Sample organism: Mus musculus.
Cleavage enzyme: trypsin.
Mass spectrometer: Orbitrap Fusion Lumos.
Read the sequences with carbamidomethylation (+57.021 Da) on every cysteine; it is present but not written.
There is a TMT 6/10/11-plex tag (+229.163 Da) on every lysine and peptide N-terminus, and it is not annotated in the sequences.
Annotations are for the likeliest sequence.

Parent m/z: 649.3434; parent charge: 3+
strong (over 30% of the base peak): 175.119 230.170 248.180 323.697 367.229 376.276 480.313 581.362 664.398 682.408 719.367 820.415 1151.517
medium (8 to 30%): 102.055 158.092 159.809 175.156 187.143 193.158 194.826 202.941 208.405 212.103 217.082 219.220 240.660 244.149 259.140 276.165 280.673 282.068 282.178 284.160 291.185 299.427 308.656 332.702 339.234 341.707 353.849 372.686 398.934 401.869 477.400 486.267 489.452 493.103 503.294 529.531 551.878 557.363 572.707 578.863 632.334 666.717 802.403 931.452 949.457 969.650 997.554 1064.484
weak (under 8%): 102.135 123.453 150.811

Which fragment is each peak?
175.119 [y1 +R], 276.165 [y2 +T], 503.294 [y4 +QV], 632.334 [y5 +E], 719.367 [y6 +S], 820.415 [y7 +T], 949.457 [y8 +E], 1064.484 [y9 +D], 1151.517 [y10 +S], 367.229 [b1 +H], 480.313 [b2 +I], 240.660 [b2(2+)], 581.362 [b3 +T], 291.185 [b3(2+)], 682.408 [b4 +T], 341.707 [b4(2+)], 997.554 [b7 +ISD], 158.092 [y1-NH3], 259.140 [y2-NH3], 486.267 [y4-NH3], 802.403 [y7-H2O], 931.452 [y8-H2O], 282.178 [b3-H2O(2+)], 664.398 [b4-H2O], 332.702 [b4-H2O(2+)], 339.234 [a1], 217.082 [int. SE], 102.055 [imm. E], 230.170 [intact tag]

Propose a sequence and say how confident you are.
HITTISDETSEQVTR, 90%